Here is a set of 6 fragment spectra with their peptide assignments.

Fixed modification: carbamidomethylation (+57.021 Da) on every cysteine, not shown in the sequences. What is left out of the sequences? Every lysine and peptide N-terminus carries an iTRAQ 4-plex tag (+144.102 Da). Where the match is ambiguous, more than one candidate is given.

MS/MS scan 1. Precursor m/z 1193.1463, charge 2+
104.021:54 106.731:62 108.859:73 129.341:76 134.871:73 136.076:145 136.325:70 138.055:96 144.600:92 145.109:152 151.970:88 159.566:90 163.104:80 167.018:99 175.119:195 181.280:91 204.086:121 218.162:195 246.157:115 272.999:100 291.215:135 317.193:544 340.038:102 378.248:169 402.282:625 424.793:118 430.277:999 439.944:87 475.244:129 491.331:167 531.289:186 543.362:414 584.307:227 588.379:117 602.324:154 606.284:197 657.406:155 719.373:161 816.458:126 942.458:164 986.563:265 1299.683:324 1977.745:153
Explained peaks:
b3	430.277
a3	402.282
b2	317.193
b4	543.362
y13	1299.683
y10	986.563
a1	218.162
y1	175.119
b5	657.406
tag ion	145.109
y8	816.458
b1	246.157
Proposed peptide: TALINADELPTDVASGEALLAR isolated at M+1
Estimated probability: 90%
Alternative assignments: n/a
PTMs: only the fixed ones

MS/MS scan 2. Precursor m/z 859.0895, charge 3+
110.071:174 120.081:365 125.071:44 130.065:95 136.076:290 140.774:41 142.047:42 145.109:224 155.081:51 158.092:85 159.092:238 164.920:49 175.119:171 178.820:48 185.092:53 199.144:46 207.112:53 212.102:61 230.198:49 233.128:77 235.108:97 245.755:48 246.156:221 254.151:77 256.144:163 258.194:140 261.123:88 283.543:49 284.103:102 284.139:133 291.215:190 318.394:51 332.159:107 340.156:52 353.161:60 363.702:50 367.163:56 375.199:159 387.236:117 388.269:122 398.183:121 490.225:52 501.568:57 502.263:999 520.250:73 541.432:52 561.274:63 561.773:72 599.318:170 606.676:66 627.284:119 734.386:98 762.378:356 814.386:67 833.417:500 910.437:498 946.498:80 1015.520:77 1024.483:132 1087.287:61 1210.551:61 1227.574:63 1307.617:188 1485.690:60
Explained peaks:
b3	502.263
b6	833.417
y8	910.437
Imm-F	120.081
b5	762.378
Imm-Y	136.076
Imm-W	159.092
tag ion	145.109
y2	246.156
y11	1307.617
Imm-H	110.071
y1	175.119
b4	599.318
int. PW-CO	256.144
y3	375.199
b1	258.194
int. PW	284.139
y9	1024.483
int. PWN	398.183
y5	627.284
b2	387.236
int. PYA	332.159
a5	734.386
int. YA	235.108
int. PY	261.123
y1-NH3	158.092
b7	946.498
b8-H2O	1015.520
int. PY-CO	233.128
int. NP	212.102
y10	1210.551
int. SP	185.092
int. YA-CO	207.112
y4	490.225
a1	230.198
Proposed peptide: IEDPYAISFSPWNPSVHDEAR isolated at M+1
Estimated probability: 99%
Alternative assignments: n/a
PTMs: only the fixed ones

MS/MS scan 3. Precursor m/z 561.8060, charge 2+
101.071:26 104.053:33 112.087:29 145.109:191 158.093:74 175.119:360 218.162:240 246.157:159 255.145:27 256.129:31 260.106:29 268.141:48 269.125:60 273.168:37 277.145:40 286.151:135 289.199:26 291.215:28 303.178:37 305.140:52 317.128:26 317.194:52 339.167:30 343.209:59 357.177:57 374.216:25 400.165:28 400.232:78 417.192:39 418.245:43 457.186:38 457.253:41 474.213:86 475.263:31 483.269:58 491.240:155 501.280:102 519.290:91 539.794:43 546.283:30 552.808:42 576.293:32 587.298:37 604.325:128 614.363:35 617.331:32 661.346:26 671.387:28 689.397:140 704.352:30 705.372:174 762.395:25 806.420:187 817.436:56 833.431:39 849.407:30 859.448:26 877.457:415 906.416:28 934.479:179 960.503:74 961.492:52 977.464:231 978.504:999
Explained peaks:
y8	877.457
y1	175.119
a1	218.162
tag ion	145.109
y7	806.420
y6	705.372
b1	246.157
y4	491.240
b6	689.397
y2-NH3	286.151
y5	604.325
b4-H2O	501.280
b4	519.290
y4-NH3	474.213
b3-H2O	400.232
y1-NH3	158.093
b2	317.194
b3	418.245
y3-NH3	417.192
y2	303.178
y5-NH3	587.298
b5-H2O	614.363
Imm-M	104.053
Imm-R-NH3	112.087
int. MQ	260.106
b6-H2O	671.387
y8-H2O	859.448
Imm-Q	101.071
a2	289.199
int. GMQ	317.128
Proposed peptide: TATTIGMQR
Estimated probability: 99%
Alternative assignments: n/a
PTMs: only the fixed ones

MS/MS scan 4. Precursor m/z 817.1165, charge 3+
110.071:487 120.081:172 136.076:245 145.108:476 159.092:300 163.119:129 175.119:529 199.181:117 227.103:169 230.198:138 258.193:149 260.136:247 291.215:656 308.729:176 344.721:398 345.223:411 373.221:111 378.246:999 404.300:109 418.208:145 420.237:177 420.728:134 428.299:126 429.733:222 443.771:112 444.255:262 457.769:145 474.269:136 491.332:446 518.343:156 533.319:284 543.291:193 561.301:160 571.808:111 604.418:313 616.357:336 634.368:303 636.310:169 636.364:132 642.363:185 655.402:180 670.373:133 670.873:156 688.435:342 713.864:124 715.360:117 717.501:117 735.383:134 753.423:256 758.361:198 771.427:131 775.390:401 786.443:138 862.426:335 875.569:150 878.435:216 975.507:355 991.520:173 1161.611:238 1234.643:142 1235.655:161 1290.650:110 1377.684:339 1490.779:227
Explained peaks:
y1	175.119
tag ion	145.108
b3++ M+1	345.223
b3++	344.721
b3	688.435
Imm-W	159.092
Imm-Y	136.076
y7	878.435
y8	991.520
y5	636.310
y11 M+1	1235.655
b9-H2O++ M+1	670.873
b5++	457.769
y3-NH3	418.208
y11	1234.643
b9-H2O++	670.373
Proposed peptide: RKDPELWGSVLLESNPYR isolated at M+2
Estimated probability: 90%
Alternative assignments: n/a
PTMs: only the fixed ones

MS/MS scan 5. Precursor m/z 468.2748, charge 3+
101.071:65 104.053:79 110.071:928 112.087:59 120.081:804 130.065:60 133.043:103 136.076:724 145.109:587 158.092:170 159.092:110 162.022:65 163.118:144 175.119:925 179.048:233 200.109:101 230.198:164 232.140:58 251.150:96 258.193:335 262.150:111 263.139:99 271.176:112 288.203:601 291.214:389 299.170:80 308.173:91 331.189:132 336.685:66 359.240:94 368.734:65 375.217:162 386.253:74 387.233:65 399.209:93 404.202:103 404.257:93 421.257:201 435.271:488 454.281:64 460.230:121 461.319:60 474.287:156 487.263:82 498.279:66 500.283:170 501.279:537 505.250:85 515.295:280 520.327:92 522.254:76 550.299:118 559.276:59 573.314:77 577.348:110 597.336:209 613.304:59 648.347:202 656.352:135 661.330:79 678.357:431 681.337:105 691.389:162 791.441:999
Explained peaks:
y1	175.119
Imm-Y	136.076
y2	288.203
tag ion	145.109
b1	258.193
y5	597.336
b2	421.257
y4	500.283
y1-NH3	158.092
a1	230.198
b5	691.389
y2-NH3	271.176
b4	577.348
b3	520.327
y5++	299.170
Imm-R-NH3	112.087
Proposed peptide: IYVGNLPPDIR isolated at M+2
Estimated probability: 99%
Alternative assignments: n/a
PTMs: only the fixed ones

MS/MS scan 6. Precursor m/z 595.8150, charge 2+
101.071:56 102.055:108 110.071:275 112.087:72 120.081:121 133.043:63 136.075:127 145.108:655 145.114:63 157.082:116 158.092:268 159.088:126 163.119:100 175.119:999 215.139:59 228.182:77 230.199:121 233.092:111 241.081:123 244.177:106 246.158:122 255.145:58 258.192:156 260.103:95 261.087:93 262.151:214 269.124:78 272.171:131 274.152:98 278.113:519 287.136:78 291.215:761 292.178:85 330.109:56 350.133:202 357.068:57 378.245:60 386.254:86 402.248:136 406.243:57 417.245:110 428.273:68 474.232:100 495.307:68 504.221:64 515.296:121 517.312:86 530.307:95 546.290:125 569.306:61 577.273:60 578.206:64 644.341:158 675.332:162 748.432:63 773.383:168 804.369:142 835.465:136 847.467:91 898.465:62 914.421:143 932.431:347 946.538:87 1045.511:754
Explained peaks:
y1	175.119
tag ion	145.108
y7	932.431
y1-NH3	158.092
b5	773.383
y5	675.332
b4	644.341
b1	258.192
y7-H2O	914.421
y6	804.369
y4	546.290
b3	515.296
a1	230.199
y3	417.245
Imm-E	102.055
b2	386.254
y2-NH3	287.136
Imm-R-NH3	112.087
Imm-Q	101.071
Proposed peptide: LQEEELER isolated at M+1
Estimated probability: 99%
Alternative assignments: n/a
PTMs: only the fixed ones

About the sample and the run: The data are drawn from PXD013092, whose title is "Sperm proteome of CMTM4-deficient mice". The sample was sourced from Mus musculus. Recorded for this sample: material: sperm; itraq mix: Cmtm4 knockout and wild type. The protease used was trypsin. MS used: Q Exactive.